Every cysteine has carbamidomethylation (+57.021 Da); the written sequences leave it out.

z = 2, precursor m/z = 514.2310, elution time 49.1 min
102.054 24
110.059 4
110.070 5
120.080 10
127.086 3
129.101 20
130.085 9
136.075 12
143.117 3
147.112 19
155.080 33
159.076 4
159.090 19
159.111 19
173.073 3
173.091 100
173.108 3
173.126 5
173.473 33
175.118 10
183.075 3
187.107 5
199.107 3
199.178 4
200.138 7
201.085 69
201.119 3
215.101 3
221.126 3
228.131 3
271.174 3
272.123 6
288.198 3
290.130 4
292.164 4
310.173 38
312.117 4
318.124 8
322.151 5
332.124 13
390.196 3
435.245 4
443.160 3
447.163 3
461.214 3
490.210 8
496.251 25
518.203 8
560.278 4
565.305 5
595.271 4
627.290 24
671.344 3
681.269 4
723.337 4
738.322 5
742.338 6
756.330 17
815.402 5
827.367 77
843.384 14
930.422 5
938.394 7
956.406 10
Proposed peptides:
1) AEAEMWYK | 99%
Elemental formula: C47H66N10O14S | Calculated mass: 1026.4481 Da | Mass error: -0.6 ppm | Cleavages seen: 7 of 7 | Neutral mass: 1026.447 Da
Annotation:
ion	m/z
imm. E	102.054
y1-H2O+	129.101
y1-NH3+	130.085
imm. Y	136.075
y1+	147.112
imm. W	159.090
a2+	173.091
b2-H2O+	183.075
b2+	201.085
b3+	272.123
MW-CO internal	290.130
y2-H2O+	292.164
y2+	310.173
MW internal	318.124
AEM internal	332.124
EMW internal	447.163
y3+	496.251
AEMW internal	518.203
y4+	627.290
y5-H2O+	738.322
y5+	756.330
y6+	827.367
y7-H2O+	938.394
y7+	956.406

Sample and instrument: The sample was sourced from Labeo rohita. Recorded for this sample: material: intestine tissue; treatment: vehicle (PBS injection); time: 48 hours post infection. Protease: trypsin. Setup: Orbitrap Fusion, HCD.